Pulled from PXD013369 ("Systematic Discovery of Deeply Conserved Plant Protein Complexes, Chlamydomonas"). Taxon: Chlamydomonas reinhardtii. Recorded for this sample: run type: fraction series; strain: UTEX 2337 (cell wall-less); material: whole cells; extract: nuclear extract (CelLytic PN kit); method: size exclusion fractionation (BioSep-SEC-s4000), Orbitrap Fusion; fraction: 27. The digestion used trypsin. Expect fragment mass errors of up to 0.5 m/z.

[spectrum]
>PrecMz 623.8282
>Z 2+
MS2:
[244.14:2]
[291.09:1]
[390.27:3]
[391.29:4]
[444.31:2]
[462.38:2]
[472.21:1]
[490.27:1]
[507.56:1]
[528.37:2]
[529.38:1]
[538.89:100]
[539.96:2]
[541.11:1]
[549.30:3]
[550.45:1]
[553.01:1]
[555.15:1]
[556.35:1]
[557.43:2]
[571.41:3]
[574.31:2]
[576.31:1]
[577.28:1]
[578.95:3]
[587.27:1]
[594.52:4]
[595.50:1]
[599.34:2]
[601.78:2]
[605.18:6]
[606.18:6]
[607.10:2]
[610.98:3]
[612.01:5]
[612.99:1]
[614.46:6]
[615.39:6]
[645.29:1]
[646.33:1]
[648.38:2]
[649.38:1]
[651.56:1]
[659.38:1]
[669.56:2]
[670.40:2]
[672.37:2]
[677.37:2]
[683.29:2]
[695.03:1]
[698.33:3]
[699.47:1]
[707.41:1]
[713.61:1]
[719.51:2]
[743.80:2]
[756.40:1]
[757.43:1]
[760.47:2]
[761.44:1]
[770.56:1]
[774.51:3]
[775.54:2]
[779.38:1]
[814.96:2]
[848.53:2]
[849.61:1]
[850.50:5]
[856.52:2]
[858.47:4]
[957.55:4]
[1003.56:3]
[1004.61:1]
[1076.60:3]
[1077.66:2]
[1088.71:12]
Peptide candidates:
1) VAPMEAVSAFPK | 99%
Formula: C57H91N13O16S
Theoretical neutral mass: 1245.6427 Da
Precursor error: -0.7 ppm
Explained intensity: 48%
Protein match: Uncharacterized protein (CHLRE_10g455700v5, A0A2K3DBH7)
Taxon: Chlamydomonas reinhardtii
Order not shown by the fragments: P3-V7, S8-A9, P11-K12
Peak identities: y10^2+ at 538.89; y3 at 391.29; b10 at 1003.56; y5 at 549.30; y10 at 1076.60; a6 at 571.41; b7 at 698.33; b9 at 856.52; y2 at 244.14; y11^2+ at 574.31; y10 13C at 1077.66; y5 13C at 550.45; b10 13C at 1004.61; b7 13C at 699.47